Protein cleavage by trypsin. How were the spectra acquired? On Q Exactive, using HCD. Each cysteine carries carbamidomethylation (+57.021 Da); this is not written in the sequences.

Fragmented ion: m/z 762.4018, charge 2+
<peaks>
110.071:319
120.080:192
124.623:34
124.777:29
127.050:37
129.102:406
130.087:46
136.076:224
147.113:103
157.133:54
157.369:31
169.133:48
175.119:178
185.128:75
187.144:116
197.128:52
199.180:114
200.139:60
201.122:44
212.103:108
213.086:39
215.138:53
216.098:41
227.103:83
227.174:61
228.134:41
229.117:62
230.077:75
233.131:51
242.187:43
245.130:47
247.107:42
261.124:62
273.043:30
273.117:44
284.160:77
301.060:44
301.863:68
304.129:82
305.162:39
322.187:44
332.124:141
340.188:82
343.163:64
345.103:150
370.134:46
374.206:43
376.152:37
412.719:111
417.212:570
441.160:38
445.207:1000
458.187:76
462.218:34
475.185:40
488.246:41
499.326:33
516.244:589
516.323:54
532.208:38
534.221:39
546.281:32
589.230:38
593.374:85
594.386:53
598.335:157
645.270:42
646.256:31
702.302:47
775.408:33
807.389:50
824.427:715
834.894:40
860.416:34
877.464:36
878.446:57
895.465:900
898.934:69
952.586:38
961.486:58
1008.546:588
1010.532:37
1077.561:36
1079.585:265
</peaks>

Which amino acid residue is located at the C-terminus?
Residue: arginine (R).

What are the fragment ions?
175.12: y1 +R
322.19: y2 +F
598.34: y4 +LY
824.43: y6 +PE
412.72: y6 2+
895.47: y7 +A
1008.55: y8 +I
1079.59: y9 +A
332.12: b3 +(pyro)-QGY
445.21: b4 +L
516.24: b5 +A
305.16: y2-NH3
877.46: y7-H2O
878.45: y7-NH3
304.13: a3
417.21: a4
488.25: a5
157.13: int LA-CO
185.13: int LA
227.10: int PE
340.19: int PEL
120.08: immonium F
136.08: immonium Y

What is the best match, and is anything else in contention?
(pyro)-QGYLAIAPELYFR, 99%

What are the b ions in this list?
b3, b4 and b5.